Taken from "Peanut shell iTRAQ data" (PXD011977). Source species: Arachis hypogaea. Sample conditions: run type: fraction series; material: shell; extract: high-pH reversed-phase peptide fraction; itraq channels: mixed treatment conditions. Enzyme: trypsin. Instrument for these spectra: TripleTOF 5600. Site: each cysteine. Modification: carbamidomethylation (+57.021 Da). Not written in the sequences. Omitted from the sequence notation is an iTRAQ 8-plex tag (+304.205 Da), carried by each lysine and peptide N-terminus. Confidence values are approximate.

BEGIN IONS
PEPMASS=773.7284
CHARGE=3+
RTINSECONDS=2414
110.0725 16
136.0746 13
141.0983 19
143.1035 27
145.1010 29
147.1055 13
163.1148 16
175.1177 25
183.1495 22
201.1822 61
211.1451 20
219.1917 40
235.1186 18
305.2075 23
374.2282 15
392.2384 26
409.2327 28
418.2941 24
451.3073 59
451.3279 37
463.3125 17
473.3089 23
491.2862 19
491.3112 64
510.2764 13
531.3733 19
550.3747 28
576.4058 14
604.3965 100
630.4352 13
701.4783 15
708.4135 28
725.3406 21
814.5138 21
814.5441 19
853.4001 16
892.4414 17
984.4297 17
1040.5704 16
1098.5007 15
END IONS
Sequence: SVIPIFEMNMQMANPHR
Confidence in the match: almost certain
Modifications: only the fixed ones; Formula: C94[13C]7H163N28[15N]O27S3; Monoisotopic mass: 2318.1641 Da; Precursor error: -0.3 ppm; Matched intensity: 37%; Residues whose order the peaks leave open: P4-I5, F6-M8, N9-M10, M12-N14, P15-H16
Assigned peaks:
immonium H: 110.0725
y1: 175.1177
b1: 392.2384
y3: 409.2327
a2: 463.3125
b2-18: 473.3089
b2: 491.3112
a3: 576.4058
b3: 604.3965
y6: 725.3406
b5: 814.5441
y7: 853.4001
y9: 1098.5007